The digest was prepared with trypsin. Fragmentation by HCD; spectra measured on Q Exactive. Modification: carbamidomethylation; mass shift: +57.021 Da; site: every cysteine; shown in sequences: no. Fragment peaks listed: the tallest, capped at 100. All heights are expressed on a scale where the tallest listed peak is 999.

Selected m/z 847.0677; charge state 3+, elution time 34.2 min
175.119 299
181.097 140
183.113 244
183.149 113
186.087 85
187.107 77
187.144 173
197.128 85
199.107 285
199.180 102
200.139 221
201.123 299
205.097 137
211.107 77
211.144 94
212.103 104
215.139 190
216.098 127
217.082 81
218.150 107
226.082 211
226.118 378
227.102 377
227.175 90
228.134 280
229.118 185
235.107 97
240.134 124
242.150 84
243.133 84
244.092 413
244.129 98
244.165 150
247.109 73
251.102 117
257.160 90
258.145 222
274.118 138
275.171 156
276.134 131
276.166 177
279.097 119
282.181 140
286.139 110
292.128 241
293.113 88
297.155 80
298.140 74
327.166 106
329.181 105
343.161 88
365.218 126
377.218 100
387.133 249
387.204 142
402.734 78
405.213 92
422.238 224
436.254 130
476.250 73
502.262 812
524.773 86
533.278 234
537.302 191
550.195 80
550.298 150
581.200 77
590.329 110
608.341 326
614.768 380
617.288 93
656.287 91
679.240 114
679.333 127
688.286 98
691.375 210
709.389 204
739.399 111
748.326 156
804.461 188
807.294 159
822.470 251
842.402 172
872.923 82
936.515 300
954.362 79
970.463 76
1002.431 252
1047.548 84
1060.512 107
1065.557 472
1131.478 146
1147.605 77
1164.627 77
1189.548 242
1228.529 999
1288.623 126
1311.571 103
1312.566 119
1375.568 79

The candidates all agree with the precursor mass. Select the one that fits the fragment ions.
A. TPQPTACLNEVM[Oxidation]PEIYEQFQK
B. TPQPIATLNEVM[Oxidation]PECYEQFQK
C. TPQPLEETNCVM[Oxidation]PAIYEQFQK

The peptide is TPQPIATLNEVM[Oxidation]PECYEQFQK (B). A count of matched b and y ions gives 7 for A, 20 for B and 9 for C.

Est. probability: 0.99
Fragment assignments:
275.171	y2
422.238	y3
550.298	y4
679.333	y5
842.402	y6
1002.431	y7
1131.478	y8
1228.529	y9
614.768	y9 2+
1375.568	y10
688.286	y10 2+
199.107	b2
327.166	b3
537.302	b5
608.341	b6
709.389	b7
822.470	b8
936.515	b9
1065.557	b10
1164.627	b11
257.160	y2-H2O
258.145	y2-NH3
405.213	y3-NH3
1311.571	y10-CH4SO
656.287	y10-CH4SO 2+
181.097	b2-H2O
590.329	b6-H2O
691.375	b7-H2O
804.461	b8-H2O
1047.548	b10-H2O
1147.605	b11-NH3
282.181	int(PIA)
329.181	int(TLN)
343.161	int(NEV)
387.133	int(PEC)
436.254	int(PQPI)
550.195	int(PECY)
581.200	int(CYEQ)
679.240	int(PECYE)
807.294	int(PECYEQ)
1312.566	y10-CH4SO isotope